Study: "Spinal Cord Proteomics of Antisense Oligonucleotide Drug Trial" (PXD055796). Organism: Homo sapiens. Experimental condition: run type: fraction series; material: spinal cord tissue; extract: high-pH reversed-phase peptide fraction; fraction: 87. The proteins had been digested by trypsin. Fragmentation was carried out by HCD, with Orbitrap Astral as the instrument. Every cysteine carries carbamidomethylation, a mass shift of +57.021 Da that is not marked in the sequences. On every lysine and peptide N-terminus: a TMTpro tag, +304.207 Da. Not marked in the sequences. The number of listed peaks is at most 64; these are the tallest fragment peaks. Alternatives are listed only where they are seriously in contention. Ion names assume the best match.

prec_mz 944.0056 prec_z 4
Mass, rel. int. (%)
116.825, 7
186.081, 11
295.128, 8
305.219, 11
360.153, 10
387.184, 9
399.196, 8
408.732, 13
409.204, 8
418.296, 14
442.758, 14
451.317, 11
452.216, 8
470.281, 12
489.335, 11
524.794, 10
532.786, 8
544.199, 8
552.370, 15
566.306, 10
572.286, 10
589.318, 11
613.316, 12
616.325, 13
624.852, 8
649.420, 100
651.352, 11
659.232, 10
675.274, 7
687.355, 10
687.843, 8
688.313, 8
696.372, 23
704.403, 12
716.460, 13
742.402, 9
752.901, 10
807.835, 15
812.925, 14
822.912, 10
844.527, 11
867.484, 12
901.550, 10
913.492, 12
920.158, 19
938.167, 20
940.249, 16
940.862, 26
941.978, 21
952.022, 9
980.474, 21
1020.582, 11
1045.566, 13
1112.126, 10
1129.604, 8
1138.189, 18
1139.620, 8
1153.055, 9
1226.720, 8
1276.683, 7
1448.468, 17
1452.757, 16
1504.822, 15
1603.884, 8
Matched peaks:
  451.317 y1 +K
  552.370 y2 +T
  649.420 y3 +P
  418.296 b1 +L
  489.335 b2 +A
  716.460 b4 +IN
  844.527 b5 +Q
  901.550 b6 +G
  1276.683 b9 +M(ox)EV
  1504.822 b11 +DL
  1603.884 b12 +V
Leading candidate: LAINQGM(ox)EVDLVTGLAIEEACYAQTIPTK
P(correct): 0.90
Calculated monoisotopic mass: 3771.9924 Da
Bond coverage: 11 of 28
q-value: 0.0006
Species: Homo sapiens